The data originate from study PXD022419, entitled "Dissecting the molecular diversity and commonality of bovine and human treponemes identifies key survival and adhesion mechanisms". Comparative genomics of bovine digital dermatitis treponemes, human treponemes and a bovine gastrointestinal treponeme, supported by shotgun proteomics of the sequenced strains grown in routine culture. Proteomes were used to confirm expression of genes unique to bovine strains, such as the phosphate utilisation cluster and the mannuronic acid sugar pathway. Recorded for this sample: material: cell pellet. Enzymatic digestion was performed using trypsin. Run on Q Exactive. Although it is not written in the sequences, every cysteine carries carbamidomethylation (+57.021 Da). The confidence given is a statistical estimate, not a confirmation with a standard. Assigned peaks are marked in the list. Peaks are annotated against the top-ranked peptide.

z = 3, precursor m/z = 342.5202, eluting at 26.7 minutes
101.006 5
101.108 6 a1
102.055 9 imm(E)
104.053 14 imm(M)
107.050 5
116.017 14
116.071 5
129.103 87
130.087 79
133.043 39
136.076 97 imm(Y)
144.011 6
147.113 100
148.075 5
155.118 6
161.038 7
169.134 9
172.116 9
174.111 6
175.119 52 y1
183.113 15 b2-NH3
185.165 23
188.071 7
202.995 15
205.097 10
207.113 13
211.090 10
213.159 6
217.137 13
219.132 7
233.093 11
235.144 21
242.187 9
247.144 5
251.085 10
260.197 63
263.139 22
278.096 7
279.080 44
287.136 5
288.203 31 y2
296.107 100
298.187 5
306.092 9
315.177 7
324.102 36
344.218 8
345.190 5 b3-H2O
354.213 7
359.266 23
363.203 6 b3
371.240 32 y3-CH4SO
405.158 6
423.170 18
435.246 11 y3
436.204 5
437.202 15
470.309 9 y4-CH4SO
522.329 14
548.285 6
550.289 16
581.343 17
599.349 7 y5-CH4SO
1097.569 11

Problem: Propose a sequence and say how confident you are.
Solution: KAYEVM[+15.9949]IR, very strong

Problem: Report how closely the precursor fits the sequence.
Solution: Calculation gives m/z 342.5198, hence an error of +1.2 ppm.